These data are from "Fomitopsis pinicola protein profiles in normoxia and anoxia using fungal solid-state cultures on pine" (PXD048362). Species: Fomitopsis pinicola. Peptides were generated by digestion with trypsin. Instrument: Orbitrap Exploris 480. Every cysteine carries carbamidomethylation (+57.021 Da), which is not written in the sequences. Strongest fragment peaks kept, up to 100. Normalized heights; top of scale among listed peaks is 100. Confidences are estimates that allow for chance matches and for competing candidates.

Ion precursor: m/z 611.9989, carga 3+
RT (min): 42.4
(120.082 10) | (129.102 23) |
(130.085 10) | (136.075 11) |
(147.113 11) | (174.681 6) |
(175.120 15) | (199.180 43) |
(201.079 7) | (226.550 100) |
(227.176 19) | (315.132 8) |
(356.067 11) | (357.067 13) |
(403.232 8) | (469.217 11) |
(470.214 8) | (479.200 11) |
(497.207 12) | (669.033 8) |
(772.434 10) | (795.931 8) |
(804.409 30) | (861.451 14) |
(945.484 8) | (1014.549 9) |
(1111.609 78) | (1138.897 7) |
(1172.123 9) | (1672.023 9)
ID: ILTGNSHPELAQAVVER, probability 0.90
Elemental formula: C79H132N24O26
Calculated mass: 1832.9745 Da
Mass error: +0.2 ppm
Intensity explained: 40%
Precursor neutral mass: 1832.975 Da
Assigned peaks:
175.120 y1
199.180 a2
227.176 b2
403.232 y3
772.434 y7
804.409 y15^2
1014.549 y9
1111.609 y10